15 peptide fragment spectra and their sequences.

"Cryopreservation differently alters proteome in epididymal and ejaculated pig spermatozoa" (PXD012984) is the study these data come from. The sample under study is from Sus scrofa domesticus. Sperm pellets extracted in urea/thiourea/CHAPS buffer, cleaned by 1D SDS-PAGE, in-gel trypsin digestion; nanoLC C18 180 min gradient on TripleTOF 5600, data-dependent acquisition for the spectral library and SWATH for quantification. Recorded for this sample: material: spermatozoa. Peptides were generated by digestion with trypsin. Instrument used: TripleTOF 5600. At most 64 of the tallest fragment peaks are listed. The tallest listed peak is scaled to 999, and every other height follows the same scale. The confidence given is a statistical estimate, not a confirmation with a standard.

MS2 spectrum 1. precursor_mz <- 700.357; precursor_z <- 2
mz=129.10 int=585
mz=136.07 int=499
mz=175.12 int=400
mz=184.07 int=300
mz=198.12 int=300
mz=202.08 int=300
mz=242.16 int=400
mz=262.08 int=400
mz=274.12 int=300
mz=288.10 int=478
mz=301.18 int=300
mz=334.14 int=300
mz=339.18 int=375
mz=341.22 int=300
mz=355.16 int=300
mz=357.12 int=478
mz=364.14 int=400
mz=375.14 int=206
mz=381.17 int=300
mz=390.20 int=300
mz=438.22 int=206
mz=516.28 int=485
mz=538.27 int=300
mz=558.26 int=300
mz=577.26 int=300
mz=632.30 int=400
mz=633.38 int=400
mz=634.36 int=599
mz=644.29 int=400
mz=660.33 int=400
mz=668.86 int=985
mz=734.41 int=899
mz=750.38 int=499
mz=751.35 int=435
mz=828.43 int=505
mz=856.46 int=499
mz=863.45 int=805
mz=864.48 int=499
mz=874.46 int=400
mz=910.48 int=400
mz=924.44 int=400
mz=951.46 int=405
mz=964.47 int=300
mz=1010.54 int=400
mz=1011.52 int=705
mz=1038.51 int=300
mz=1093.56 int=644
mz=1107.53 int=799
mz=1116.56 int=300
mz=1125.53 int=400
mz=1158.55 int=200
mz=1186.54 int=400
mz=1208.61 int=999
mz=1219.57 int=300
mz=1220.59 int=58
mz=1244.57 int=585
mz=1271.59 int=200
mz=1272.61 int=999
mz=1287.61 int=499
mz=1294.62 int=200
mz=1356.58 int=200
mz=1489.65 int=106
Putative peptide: KNM[+15.9949]FETPFLTR
P(correct): 0.90
Molecular formula: C63H98N16O18S; Backbone bonds with an ion: 6 of 10; Observed mass: 1398.699 Da
Ions assigned: {"y1": 175.12, "y5": 633.38, "y6": 734.41, "y7": 863.45, "y8": 1010.54, "y9-CH4SO": 1093.56, "b9-NH3": 1107.53, "y10": 1271.59}

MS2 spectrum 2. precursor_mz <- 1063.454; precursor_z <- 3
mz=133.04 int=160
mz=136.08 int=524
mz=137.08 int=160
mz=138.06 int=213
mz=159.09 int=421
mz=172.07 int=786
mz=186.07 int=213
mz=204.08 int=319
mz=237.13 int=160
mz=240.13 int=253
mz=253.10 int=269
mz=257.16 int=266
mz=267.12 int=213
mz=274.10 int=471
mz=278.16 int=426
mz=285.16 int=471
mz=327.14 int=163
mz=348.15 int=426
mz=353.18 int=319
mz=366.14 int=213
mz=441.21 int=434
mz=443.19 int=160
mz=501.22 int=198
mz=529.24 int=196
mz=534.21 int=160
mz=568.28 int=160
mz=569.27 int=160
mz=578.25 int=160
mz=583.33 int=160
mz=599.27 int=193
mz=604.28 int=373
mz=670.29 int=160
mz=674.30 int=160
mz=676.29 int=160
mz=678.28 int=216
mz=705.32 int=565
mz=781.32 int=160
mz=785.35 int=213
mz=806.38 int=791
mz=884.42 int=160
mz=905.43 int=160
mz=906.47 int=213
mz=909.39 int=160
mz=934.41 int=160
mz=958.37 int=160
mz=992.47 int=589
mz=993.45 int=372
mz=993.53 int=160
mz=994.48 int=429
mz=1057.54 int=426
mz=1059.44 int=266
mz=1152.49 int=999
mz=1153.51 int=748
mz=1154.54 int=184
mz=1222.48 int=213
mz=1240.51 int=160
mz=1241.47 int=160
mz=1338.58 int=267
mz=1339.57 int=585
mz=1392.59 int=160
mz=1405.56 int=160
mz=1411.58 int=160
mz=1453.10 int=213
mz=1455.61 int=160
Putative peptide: GNLYFDC[+57.0215]TLHDSTYYWC[+57.0215]SVTTYYMK
P(correct): 0.90
Molecular formula: C145H198N32O44S3; Backbone bonds with an ion: 10 of 24; Observed mass: 3187.340 Da
Ions assigned: {"C(cam) immonium": 133.04, "Y immonium": 136.08, "W immonium": 159.09, "b2": 172.07, "a3": 257.16, "y2": 278.16, "b3": 285.16, "y3": 441.21, "b5-NH3": 578.25, "y4": 604.28, "y5": 705.32, "y6": 806.38, "y8": 992.47, "y9": 1152.49, "y10": 1338.58, "b12-H2O": 1405.56}

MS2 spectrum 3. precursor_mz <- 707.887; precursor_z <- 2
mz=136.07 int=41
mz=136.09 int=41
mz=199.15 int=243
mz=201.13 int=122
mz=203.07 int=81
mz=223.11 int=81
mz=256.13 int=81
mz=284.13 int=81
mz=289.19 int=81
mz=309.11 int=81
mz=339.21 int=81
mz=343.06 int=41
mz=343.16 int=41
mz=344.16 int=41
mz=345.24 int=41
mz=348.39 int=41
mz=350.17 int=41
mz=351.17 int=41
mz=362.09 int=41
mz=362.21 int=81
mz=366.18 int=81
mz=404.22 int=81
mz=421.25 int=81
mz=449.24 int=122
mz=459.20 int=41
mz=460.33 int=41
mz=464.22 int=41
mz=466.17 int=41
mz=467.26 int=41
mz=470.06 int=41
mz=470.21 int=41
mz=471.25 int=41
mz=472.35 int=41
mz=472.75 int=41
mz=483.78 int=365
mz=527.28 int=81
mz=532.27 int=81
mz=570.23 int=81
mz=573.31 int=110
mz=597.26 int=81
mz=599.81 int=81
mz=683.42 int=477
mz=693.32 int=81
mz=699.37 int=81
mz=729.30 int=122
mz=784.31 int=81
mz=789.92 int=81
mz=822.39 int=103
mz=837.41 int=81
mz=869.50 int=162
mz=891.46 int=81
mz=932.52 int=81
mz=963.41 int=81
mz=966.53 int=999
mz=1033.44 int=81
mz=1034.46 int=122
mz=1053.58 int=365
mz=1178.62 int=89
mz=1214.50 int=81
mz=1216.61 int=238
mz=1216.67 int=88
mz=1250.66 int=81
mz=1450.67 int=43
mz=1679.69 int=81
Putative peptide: VVYSPGEPLAGAVR
P(correct): 0.90
Molecular formula: C64H103N17O19; Backbone bonds with an ion: 5 of 13; Observed mass: 1413.759 Da
Ions assigned: {"b2": 199.15, "int PGE": 284.13, "b3": 362.21, "a4": 421.25, "b4": 449.24, "y10^2": 483.78, "y11^2": 527.28, "y12-H2O^2": 599.81, "y7": 683.42, "p-NH3^2": 699.37, "y9": 869.50, "y10": 966.53, "y11": 1053.58, "y12": 1216.61}

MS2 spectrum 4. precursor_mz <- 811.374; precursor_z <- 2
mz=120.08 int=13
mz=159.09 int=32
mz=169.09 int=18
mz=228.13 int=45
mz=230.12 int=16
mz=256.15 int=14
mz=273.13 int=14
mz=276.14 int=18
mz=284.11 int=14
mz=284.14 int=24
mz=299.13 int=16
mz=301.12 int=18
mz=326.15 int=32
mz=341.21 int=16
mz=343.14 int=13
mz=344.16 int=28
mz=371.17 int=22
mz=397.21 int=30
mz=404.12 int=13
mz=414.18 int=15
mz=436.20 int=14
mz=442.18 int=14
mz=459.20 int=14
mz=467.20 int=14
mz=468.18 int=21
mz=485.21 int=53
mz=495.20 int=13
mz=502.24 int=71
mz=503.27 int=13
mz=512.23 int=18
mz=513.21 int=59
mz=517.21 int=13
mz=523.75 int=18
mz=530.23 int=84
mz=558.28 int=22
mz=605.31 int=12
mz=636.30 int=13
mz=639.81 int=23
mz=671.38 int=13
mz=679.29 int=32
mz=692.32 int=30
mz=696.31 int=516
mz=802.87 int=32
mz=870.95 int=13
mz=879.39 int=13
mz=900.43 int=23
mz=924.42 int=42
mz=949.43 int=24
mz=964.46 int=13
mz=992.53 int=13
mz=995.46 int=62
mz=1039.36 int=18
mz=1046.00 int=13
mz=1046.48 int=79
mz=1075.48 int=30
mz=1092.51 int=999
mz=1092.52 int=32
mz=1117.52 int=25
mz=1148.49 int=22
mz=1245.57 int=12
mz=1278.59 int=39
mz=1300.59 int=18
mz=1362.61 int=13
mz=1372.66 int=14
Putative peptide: AASNWPALDPYC[+57.0215]TR
P(correct): 0.90
Molecular formula: C71H104N20O22S; Backbone bonds with an ion: 6 of 13; Observed mass: 1620.733 Da
Ions assigned: {"W immonium": 159.09, "int PA": 169.09, "int WP": 284.14, "b4-H2O": 326.15, "b4": 344.16, "y3": 436.20, "int ASNW": 459.20, "int SNWP": 485.21, "a5": 502.24, "b5-H2O": 512.23, "b5-NH3": 513.21, "b5": 530.23, "y10^2": 639.81, "y5-NH3": 679.29, "y5": 696.31, "p-NH3^2": 802.87, "y7": 924.42, "y8": 995.46, "y9-NH3": 1075.48, "y9": 1092.51, "y10": 1278.59}

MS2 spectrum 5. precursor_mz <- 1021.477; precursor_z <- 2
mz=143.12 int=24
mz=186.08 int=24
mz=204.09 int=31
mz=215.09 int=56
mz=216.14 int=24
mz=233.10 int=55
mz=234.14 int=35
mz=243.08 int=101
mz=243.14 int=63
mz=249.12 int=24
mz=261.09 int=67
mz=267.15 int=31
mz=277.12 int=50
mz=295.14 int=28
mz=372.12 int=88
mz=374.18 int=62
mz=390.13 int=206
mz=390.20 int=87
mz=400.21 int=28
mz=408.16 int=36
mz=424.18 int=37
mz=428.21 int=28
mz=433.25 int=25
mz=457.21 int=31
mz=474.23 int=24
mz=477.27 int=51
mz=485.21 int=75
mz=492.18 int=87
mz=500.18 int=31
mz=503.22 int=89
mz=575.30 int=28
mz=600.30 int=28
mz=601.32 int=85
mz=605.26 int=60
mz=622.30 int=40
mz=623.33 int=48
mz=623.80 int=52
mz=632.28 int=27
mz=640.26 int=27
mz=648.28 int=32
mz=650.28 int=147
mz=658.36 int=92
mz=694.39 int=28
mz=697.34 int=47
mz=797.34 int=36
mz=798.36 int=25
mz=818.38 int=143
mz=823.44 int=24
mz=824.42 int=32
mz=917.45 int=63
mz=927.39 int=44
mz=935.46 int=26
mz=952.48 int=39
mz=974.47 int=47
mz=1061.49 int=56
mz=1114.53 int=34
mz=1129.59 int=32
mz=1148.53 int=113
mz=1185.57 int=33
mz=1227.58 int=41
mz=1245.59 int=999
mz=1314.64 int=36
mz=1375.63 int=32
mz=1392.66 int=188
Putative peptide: EMELFFPSSGVC[+57.0215]GPANTAK
P(correct): 0.90
Molecular formula: C89H136N22O29S2; Backbone bonds with an ion: 13 of 18; Observed mass: 2040.939 Da
Ions assigned: {"a2": 233.10, "b2-H2O": 243.08, "int EL": 243.14, "b2": 261.09, "int FF-CO": 267.15, "int FF": 295.14, "b3-H2O": 372.12, "int MEL": 374.18, "b3": 390.13, "int ELF": 390.20, "y4": 433.25, "b4-H2O": 485.21, "b4": 503.22, "y6": 601.32, "b5-H2O": 632.28, "b5": 650.28, "y7": 658.36, "b6": 797.34, "y8": 818.38, "y9": 917.45, "y10": 974.47, "y11": 1061.49, "y12": 1148.53, "y13-H2O": 1227.58, "y13": 1245.59, "y14-NH3": 1375.63, "y14": 1392.66}

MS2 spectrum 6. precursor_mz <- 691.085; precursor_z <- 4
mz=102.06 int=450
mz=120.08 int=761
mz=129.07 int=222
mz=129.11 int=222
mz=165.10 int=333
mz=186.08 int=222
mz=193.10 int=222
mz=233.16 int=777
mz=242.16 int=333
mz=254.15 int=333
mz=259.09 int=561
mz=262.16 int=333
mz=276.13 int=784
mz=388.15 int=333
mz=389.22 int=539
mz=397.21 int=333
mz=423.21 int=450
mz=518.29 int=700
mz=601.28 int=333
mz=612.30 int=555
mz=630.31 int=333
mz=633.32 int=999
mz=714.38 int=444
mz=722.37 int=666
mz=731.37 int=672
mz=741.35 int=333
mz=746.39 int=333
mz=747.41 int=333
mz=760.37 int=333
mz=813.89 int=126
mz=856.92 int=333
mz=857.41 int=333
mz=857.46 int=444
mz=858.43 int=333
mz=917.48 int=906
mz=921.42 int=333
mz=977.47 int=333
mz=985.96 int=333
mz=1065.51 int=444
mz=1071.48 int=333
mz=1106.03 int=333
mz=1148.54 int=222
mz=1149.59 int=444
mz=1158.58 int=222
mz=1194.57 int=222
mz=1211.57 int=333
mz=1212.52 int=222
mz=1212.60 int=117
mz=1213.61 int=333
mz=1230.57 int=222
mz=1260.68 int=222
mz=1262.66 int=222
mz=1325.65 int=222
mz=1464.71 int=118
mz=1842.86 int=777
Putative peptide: FQFIQGAEESGDKIFM[+15.9949]GNLDNSGLK
P(correct): 0.90
Molecular formula: C121H185N31O41S; Backbone bonds with an ion: 7 of 24; Observed mass: 2760.311 Da
Ions assigned: {"F immonium": 120.08, "b2": 276.13, "int QFI": 389.22, "b3": 423.21, "y5": 518.29, "y6": 633.32, "y7": 746.39, "y9": 917.48, "y11": 1211.57}

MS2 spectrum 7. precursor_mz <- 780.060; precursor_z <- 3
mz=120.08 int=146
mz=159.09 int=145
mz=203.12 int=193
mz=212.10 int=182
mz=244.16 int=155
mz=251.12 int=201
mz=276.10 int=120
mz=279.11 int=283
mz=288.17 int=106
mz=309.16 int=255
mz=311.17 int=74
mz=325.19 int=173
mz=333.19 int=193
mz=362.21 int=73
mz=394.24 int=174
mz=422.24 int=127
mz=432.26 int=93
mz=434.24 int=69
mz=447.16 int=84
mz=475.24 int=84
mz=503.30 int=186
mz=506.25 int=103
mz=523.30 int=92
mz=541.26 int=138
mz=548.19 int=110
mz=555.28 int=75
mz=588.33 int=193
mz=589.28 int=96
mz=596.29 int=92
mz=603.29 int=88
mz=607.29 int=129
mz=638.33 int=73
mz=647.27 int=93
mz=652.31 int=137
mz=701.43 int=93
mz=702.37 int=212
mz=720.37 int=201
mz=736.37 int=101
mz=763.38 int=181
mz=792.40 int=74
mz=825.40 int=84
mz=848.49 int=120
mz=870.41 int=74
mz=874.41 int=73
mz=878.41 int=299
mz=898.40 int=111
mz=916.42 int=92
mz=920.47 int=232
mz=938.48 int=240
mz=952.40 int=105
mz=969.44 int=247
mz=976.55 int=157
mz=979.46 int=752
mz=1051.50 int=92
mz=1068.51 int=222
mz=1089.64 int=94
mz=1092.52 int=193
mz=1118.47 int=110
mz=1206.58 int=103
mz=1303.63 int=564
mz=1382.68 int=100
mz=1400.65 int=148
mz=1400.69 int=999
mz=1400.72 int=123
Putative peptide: FMVQTIFAPPNITDMEAVWK
P(correct): 0.99
Molecular formula: C109H164N24O29S2; Backbone bonds with an ion: 15 of 19; Observed mass: 2337.158 Da
Ions assigned: {"F immonium": 120.08, "W immonium": 159.09, "int PN": 212.10, "a2": 251.12, "b2": 279.11, "int PPN": 309.16, "int PNI": 325.19, "y2": 333.19, "int TIF": 362.21, "int PPNI": 422.24, "y3": 432.26, "int DMEA": 447.16, "y4": 503.30, "b4": 506.25, "int PNITD": 541.26, "b5-H2O": 589.28, "b5": 607.29, "y11^2": 652.31, "b6-H2O": 702.37, "b6": 720.37, "y13^2": 736.37, "y6": 763.38, "y7": 878.41, "b8-H2O": 920.47, "b8": 938.48, "y8": 979.46, "y9": 1092.52, "y10": 1206.58, "y11": 1303.63, "y12-H2O": 1382.68, "y12": 1400.69}

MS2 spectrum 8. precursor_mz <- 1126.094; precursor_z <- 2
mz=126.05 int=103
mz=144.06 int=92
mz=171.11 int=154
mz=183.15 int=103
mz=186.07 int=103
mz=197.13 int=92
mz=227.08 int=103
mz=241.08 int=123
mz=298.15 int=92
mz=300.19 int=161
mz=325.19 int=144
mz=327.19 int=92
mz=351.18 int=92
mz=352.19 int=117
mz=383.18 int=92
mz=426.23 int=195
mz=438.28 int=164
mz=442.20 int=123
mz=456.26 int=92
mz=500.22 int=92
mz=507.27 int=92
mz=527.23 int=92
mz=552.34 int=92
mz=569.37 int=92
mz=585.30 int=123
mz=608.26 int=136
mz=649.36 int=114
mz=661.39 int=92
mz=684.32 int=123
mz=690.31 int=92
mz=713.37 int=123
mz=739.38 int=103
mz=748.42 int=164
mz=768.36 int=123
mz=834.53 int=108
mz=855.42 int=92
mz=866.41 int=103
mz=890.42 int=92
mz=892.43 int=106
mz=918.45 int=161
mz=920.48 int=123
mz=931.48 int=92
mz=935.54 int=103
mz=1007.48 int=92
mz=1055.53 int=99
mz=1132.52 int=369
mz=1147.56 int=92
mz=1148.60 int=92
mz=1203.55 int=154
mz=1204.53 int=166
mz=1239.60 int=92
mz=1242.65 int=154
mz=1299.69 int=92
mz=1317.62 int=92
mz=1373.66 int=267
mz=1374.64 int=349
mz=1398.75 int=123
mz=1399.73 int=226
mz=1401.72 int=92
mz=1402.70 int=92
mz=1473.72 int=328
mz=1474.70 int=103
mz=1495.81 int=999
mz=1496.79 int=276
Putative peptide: LDLPINLVGLAPLC[+57.0215]ENMPSGK
P(correct): 0.90
Molecular formula: C99H167N25O30S2; Backbone bonds with an ion: 4 of 20; Observed mass: 2250.173 Da
Ions assigned: {"b5": 552.34, "b6-NH3": 649.36, "y10": 1132.52, "y11": 1203.55, "y13": 1373.66}

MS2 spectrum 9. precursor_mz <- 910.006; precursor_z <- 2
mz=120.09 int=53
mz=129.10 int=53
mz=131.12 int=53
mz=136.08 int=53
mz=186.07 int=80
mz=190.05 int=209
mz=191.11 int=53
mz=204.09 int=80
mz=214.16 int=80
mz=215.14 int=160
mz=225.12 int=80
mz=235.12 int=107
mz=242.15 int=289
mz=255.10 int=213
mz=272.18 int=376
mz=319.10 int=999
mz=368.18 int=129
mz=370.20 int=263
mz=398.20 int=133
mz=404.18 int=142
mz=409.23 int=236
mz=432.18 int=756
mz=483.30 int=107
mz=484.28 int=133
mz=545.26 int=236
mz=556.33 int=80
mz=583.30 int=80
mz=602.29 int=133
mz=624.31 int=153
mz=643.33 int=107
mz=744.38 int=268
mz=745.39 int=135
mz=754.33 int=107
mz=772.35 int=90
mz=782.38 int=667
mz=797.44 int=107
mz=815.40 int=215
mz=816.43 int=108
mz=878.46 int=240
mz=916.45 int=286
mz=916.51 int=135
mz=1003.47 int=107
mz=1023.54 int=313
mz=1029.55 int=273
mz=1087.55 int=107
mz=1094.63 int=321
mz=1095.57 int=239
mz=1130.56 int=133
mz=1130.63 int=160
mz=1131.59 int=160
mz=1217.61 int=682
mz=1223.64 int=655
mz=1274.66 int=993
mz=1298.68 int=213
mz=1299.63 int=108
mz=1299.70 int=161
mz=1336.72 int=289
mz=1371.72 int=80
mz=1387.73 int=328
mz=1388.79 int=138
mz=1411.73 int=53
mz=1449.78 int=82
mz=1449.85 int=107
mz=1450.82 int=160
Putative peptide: LQQLIEALKGTAFSSGR
P(correct): 0.90
Molecular formula: C80H135N23O25; Backbone bonds with an ion: 8 of 16; Observed mass: 1817.997 Da
Ions assigned: {"b2-NH3": 225.12, "b2": 242.15, "b3": 370.20, "b4": 483.30, "y6": 624.31, "y8": 782.38, "y10": 1023.54, "b10": 1094.63, "y12": 1223.64, "y13": 1336.72, "y14": 1449.78}

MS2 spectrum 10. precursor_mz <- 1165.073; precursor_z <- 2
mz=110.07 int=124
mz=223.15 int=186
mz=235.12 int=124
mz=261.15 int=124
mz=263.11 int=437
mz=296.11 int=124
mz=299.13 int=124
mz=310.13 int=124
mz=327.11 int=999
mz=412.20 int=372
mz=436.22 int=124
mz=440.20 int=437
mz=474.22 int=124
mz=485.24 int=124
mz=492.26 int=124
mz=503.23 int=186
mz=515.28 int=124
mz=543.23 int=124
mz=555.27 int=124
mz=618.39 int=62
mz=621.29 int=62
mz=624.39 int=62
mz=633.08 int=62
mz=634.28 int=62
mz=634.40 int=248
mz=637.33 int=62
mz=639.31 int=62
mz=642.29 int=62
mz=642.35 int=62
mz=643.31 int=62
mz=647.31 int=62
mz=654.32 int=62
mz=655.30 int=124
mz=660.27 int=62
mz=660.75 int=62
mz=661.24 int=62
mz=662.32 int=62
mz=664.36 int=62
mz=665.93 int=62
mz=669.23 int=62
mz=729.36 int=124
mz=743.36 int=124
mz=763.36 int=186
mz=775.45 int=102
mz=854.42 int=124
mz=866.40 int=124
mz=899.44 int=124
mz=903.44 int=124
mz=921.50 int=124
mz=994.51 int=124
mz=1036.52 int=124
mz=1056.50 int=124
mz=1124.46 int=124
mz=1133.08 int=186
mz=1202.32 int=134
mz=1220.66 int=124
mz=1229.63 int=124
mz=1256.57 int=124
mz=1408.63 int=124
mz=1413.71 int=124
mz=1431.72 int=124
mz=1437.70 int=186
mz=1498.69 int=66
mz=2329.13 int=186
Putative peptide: [+42.0106]-M[+15.9949]HIPESLQDLADSEAVQFLK
P(correct): 0.90
Molecular formula: C102H161N25O35S; Backbone bonds with an ion: 7 of 19; Observed mass: 2328.131 Da
Ions assigned: {"H immonium": 110.07, "b2-CH4SO": 263.11, "b2": 327.11, "a3": 412.20, "b3": 440.20, "y5": 634.40, "b11^2": 647.31, "b7": 866.40, "y8": 921.50, "y9": 1036.52, "p-CH4SO^2": 1133.08, "y11": 1220.66, "b12": 1408.63, "p": 2329.13}

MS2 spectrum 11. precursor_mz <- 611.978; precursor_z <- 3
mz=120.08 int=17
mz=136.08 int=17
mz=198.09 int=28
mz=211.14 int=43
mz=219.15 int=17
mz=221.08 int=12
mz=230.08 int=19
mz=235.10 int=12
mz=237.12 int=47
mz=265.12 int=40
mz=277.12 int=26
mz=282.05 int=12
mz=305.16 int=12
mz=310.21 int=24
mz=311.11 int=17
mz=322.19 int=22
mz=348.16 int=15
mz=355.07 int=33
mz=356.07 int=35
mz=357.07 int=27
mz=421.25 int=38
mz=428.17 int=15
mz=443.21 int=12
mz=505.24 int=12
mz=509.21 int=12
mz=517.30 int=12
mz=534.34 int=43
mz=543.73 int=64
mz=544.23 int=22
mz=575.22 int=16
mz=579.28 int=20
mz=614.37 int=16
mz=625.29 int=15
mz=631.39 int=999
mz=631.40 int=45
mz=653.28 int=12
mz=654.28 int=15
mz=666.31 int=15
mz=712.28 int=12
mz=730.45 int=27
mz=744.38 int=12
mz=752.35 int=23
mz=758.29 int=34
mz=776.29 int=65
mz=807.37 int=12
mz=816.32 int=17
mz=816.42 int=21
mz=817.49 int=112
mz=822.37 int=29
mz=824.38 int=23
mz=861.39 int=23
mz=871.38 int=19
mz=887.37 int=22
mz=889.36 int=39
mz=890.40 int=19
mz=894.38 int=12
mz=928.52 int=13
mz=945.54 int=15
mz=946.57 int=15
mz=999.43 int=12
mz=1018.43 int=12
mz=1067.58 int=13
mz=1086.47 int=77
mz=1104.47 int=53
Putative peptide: TYYM[+15.9949]SGGLQSVPIVFR
P(correct): 0.99
Molecular formula: C84H128N20O24S; Backbone bonds with an ion: 11 of 15; Observed mass: 1832.912 Da
Ions assigned: {"F immonium": 120.08, "Y immonium": 136.08, "int PI": 211.14, "a2": 237.12, "b2": 265.12, "y2-NH3": 305.16, "int VPI": 310.21, "y2": 322.19, "y3": 421.25, "b3": 428.17, "y4-NH3": 517.30, "y4": 534.34, "b4": 575.22, "y5-NH3": 614.37, "y5": 631.39, "y6": 730.45, "b7-H2O": 758.29, "b7": 776.29, "y7": 817.49, "b8-H2O": 871.38, "b8": 889.36, "y8-NH3": 928.52, "y8": 945.54, "b9-H2O": 999.43, "b10-H2O": 1086.47, "b10": 1104.47}

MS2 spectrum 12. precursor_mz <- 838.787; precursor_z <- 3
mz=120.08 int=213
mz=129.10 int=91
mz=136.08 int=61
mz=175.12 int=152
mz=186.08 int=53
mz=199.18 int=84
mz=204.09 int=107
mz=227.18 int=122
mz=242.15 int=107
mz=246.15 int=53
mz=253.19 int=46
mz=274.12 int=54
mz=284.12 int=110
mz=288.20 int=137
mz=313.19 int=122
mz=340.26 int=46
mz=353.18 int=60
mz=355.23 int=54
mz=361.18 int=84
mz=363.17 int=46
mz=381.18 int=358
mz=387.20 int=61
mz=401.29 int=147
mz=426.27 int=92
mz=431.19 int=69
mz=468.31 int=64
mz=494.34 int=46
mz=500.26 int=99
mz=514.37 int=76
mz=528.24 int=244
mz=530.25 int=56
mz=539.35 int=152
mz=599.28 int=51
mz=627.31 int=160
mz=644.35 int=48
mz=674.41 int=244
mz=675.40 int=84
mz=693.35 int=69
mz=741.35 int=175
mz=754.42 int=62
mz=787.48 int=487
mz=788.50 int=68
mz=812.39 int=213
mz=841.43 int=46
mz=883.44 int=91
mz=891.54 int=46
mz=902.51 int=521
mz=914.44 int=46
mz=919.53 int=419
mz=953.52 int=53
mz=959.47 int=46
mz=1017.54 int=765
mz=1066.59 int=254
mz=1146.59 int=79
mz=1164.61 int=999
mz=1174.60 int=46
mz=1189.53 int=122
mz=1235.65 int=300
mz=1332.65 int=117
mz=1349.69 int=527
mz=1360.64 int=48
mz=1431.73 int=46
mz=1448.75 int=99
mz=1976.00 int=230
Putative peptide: LLIQAPPGEFVNAFDDLC[+57.0215]LLIR
P(correct): 0.99
Molecular formula: C116H184N28O32S; Backbone bonds with an ion: 17 of 21; Observed mass: 2513.339 Da
Ions assigned: {"F immonium": 120.08, "y1": 175.12, "b2": 227.18, "int LC[+57.0215]": 274.12, "int PGE": 284.12, "y2": 288.20, "b3": 340.26, "int LIQ": 355.23, "int PPGE": 381.18, "y3": 401.29, "int PGEF": 431.19, "b4": 468.31, "y4": 514.37, "int PPGEF": 528.24, "b5": 539.35, "int PPGEFV": 627.31, "y5": 674.41, "y6": 787.48, "y7": 902.51, "b9": 919.53, "y8": 1017.54, "b10": 1066.59, "y9-H2O": 1146.59, "y9": 1164.61, "y10": 1235.65, "y11-NH3": 1332.65, "y11": 1349.69, "y12-NH3": 1431.73, "y12": 1448.75, "y17": 1976.00}

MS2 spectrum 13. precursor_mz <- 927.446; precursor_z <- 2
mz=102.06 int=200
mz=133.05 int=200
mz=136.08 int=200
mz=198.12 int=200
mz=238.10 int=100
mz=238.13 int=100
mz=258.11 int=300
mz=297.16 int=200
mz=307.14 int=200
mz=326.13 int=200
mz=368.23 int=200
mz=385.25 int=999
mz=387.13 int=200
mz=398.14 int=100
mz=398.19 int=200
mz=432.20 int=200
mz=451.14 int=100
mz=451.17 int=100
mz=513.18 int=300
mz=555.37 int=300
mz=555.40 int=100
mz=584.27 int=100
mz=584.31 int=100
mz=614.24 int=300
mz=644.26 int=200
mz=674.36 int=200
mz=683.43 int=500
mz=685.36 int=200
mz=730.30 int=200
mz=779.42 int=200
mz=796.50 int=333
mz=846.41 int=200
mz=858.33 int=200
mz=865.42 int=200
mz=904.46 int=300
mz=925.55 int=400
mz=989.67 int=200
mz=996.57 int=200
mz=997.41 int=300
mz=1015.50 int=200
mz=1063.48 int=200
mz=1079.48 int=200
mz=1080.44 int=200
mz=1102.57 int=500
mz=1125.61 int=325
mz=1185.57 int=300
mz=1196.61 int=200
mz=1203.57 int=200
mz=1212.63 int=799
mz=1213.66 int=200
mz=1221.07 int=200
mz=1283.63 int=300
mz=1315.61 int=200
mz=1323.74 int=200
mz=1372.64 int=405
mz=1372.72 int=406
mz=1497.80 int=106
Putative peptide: GGGYFC[+57.0215]SEAELGAGLPLR
P(correct): 0.90
Molecular formula: C81H124N22O26S; Backbone bonds with an ion: 8 of 17; Observed mass: 1852.877 Da
Ions assigned: {"y3-NH3": 368.23, "y3": 385.25, "y5": 555.37, "y7": 683.43, "y8": 796.50, "y9": 925.55, "y10": 996.57, "y11": 1125.61, "y12": 1212.63}

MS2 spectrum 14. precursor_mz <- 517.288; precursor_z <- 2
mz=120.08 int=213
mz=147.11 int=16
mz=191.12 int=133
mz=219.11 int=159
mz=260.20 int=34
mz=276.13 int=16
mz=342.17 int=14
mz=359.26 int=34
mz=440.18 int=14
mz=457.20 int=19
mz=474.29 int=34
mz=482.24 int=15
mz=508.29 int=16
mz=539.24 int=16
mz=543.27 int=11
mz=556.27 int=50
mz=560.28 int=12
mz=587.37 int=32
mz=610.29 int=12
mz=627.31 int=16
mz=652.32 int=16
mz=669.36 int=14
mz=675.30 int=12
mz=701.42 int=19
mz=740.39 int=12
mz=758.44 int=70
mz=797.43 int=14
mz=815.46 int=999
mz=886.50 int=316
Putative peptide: FAGGNLDVLK
P(correct): 0.99
Molecular formula: C47H76N12O14; Backbone bonds with an ion: 9 of 9; Observed mass: 1032.561 Da
Ions assigned: {"F immonium": 120.08, "y1": 147.11, "a2": 191.12, "b2": 219.11, "y2": 260.20, "b3": 276.13, "y3": 359.26, "y4": 474.29, "p-H2O^2": 508.29, "b6": 560.28, "y5": 587.37, "b7": 675.30, "y6": 701.42, "y7": 758.44, "y8": 815.46, "y9": 886.50}

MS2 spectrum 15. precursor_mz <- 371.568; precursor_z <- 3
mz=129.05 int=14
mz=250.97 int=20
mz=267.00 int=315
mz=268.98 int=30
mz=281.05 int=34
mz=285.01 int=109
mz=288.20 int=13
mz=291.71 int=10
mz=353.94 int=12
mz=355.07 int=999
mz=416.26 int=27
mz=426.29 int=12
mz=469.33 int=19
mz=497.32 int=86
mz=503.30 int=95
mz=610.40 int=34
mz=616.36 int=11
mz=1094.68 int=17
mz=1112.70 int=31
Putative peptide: LRVGALSQLR
P(correct): 0.90
Molecular formula: C48H89N17O13; Backbone bonds with an ion: 5 of 9; Observed mass: 1111.682 Da
Ions assigned: {"y2": 288.20, "y3": 416.26, "b4": 426.29, "a5": 469.33, "b5": 497.32, "y4": 503.30, "b6": 610.40}